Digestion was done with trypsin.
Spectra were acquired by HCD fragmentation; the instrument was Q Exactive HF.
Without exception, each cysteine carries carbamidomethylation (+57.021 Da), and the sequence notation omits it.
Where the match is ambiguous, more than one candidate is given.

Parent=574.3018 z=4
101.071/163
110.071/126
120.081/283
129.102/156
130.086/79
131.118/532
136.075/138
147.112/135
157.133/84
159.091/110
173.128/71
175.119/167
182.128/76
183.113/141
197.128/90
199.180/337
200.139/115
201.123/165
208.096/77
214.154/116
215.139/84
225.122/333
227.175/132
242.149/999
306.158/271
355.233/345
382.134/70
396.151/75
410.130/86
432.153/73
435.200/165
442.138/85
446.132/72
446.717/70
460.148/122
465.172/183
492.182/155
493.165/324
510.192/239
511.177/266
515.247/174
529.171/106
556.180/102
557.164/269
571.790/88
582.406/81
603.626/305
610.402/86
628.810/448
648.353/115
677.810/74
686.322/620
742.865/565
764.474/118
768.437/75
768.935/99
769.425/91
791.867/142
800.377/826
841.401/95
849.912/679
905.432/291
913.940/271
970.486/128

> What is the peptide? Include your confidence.
LQLLQVDIDNLHVSRDEMR
Reliability: confident

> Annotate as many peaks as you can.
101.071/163 imm Q
110.071/126 imm H
120.081/283 ?
129.102/156 ?
130.086/79 ?
131.118/532 ?
136.075/138 ?
147.112/135 ?
157.133/84 ?
159.091/110 ?
173.128/71 ?
175.119/167 y1
182.128/76 ?
183.113/141 ?
197.128/90 ?
199.180/337 int. LL-CO
200.139/115 ?
201.123/165 ?
208.096/77 ?
214.154/116 a2
215.139/84 ?
225.122/333 b2-NH3
227.175/132 int. LL
242.149/999 b2
306.158/271 y2
355.233/345 b3
382.134/70 ?
396.151/75 ?
410.130/86 ?
432.153/73 ?
435.200/165 y3
442.138/85 ?
446.132/72 ?
446.717/70 y7(2+)
460.148/122 ?
465.172/183 ?
492.182/155 ?
493.165/324 ?
510.192/239 ?
511.177/266 ?
515.247/174 y8(2+)
529.171/106 ?
556.180/102 ?
557.164/269 ?
571.790/88 y9(2+)
582.406/81 ?
603.626/305 ?
610.402/86 ?
628.810/448 y10(2+)
648.353/115 ?
677.810/74 y11-NH3(2+)
686.322/620 y11(2+)
742.865/565 y12(2+)
764.474/118 ?
768.437/75 ?
768.935/99 ?
769.425/91 ?
791.867/142 y13-NH3(2+)
800.377/826 y13(2+)
841.401/95 y14-NH3(2+)
849.912/679 y14(2+)
905.432/291 y15-NH3(2+)
913.940/271 y15(2+)
970.486/128 y16(2+)

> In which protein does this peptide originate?
Probable transmembrane GTPase FZO-like, chloroplastic (FZL, Q1KPV0, Arabidopsis thaliana), residues 893 to 911; the same sequence is also encoded elsewhere (other genes: 2).

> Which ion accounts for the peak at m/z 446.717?
That's y7(2+) at m/z 446.717, in other words the last 7 residues (VSRDEMR), charge 2+.

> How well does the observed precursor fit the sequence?
The m/z calculates to 574.3035, so the error is -2.9 ppm.